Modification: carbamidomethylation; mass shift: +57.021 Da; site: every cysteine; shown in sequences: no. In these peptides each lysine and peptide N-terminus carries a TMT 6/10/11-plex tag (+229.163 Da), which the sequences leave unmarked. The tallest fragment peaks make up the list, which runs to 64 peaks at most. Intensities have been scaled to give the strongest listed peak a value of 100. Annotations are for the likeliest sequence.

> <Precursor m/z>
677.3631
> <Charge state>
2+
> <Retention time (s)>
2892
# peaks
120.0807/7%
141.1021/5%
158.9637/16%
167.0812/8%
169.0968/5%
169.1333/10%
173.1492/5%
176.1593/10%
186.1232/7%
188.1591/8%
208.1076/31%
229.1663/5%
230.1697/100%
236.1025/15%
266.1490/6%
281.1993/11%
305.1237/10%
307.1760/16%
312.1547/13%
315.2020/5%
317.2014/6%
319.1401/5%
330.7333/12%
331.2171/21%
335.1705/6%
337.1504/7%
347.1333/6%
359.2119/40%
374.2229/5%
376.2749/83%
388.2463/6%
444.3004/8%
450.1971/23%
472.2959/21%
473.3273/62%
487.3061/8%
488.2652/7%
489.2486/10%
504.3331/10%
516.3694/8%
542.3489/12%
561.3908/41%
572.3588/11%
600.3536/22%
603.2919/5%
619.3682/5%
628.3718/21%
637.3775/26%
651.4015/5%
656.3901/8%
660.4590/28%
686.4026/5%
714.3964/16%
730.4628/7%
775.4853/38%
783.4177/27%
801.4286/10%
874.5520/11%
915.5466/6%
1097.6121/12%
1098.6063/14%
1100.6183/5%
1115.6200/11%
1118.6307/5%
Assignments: 376.2749: y1, 473.3273: y2, 359.2119: b1, 472.2959: b2, 600.3536: b3, 714.3964: b4, 542.3489: y3-H3PO4, 656.3901: y4-H3PO4, 489.2486: y6-H2O²⁺, 783.4177: b5-H3PO4, 331.2171: a1, 444.3004: a2, 572.3588: a3, 686.4026: a4, 628.3718: prec-H3PO4²⁺, 230.1697: intact tag
Peptide: ELQNS[Phospho]PK (99%)
Precursor mass error: +0.7 ppm | Share of listed intensity explained: 47% | Cleavages seen: 6 of 6 | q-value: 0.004 | Source protein: Pleckstrin homology domain-containing family G member 1 (PLEKHG1, Q9ULL1) | Protein positions: 630-636 | Species: Homo sapiens | Precursor neutral mass: 1352.712 Da | Stretches of unproven order: none

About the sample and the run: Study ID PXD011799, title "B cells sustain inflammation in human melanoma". Species of origin: Homo sapiens. The sample: material: EBV-immortalized B cells (peripheral blood and tumor-associated); extract: TiO2 phosphopeptide enrichment; fraction: 9. The digestion used trypsin. Fragmentation by HCD; spectra measured on Orbitrap Fusion Lumos.